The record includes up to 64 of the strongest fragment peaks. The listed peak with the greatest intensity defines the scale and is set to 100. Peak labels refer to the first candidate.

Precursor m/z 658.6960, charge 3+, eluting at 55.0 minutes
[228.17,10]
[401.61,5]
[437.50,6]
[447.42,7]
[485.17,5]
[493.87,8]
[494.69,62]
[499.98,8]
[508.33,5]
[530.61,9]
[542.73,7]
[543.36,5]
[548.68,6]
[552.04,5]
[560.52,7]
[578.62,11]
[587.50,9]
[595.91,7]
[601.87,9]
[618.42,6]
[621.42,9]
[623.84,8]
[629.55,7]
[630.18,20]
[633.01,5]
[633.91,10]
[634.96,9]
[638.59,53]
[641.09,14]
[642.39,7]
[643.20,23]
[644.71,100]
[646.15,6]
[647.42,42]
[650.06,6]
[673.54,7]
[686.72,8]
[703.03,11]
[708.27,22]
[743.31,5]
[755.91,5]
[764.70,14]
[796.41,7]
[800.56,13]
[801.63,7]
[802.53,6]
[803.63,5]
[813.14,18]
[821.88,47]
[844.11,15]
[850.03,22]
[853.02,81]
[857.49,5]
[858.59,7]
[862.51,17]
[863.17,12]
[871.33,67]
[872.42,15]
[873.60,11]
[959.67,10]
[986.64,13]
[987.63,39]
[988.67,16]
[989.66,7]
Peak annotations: 447.42 [y4+]; 560.52 [y5+]; 673.54 [y6+]; 959.67 [y9+]; 633.91 [y12++]; 853.02 [y15++]; 708.27 [b5+]; 508.33 [b8++]; 552.04 [b9++]; 587.50 [b10++]; 764.70 [b13++]; 821.88 [b14++]; 871.33 [b15++]; 844.11 [y15-H2O++]
Likeliest peptide: LRN[+0.9840]WHHGLSAQILNVKS (fairly confident)
Molecular formula: C88H140N28O24 | Calculated monoisotopic mass: 1973.0595 Da | Precursor error: +3.4 ppm | Backbone bonds with an ion: 10 of 16 | Protein match: Isoform 5 of LIM domain-binding protein 3 (Ldb3, Q9JKS4-5) | Residues: 311-327 | Species: Mus musculus | Order not shown by the fragments: L1-R2, N3-H5, H6-L8, K16-S17

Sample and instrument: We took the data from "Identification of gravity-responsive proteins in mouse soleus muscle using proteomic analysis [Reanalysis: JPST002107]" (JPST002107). The sample was prepared from Mus musculus. The sample was digested using trypsin. Spectra were recorded on LTQ Orbitrap Elite using CID fragmentation. Fragments were measured at unit resolution, so match them within 0.5 m/z.